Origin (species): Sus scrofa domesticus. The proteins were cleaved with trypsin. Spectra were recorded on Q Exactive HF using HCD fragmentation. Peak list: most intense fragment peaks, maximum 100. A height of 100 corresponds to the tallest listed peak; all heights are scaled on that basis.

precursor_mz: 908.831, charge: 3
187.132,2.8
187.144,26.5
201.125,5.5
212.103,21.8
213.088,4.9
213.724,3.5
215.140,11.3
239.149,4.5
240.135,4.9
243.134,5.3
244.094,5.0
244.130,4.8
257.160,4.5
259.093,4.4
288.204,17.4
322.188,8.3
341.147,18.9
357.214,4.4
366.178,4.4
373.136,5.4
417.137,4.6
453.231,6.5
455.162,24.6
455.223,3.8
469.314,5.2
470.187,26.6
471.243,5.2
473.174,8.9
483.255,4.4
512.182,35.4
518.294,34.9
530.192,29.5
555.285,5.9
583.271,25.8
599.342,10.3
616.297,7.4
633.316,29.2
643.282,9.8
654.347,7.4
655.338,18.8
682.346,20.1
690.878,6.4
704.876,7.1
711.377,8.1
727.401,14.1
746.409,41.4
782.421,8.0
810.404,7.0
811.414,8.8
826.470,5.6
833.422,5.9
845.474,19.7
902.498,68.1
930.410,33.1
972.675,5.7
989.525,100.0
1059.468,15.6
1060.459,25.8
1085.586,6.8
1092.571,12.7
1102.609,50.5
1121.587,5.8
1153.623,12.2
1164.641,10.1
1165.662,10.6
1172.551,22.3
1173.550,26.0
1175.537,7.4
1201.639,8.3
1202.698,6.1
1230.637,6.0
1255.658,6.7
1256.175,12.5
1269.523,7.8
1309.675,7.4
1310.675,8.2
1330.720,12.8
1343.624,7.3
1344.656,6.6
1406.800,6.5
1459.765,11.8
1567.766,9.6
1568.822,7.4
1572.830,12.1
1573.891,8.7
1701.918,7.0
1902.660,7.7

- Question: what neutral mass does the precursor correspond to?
  Subtract 1.00728 from the m/z and multiply the result by 3: 2723.471 Da.

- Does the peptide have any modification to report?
  No, nothing to report.

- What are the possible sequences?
  TLPNEEIVQKIEEVLSGVLDTELR
P(correct): 99%
Next best: nothing close

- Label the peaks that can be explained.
  288.20 y2, 518.29 y4, 633.32 y5, 746.41 y6, 845.47 y7, 902.50 y8, 989.53 y9, 1102.61 y10, 1330.72 y12, 1459.77 y13, 1572.83 y14, 1085.59 y19++, 1255.66 y22++, 215.14 b2, 555.29 b5, 616.30 y5-NH3, 187.14 a2, 244.13 int SGV, 341.15 int PNE, 357.21 int VLSG, 373.14 int NEE, 469.31 int IVQK, 470.19 int PNEE, 471.24 int EEIV, 583.27 int PNEEI

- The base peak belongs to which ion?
  Identity of m/z 989.525: y9 - the last 9 residues (SGVLDTELR), charge 1+.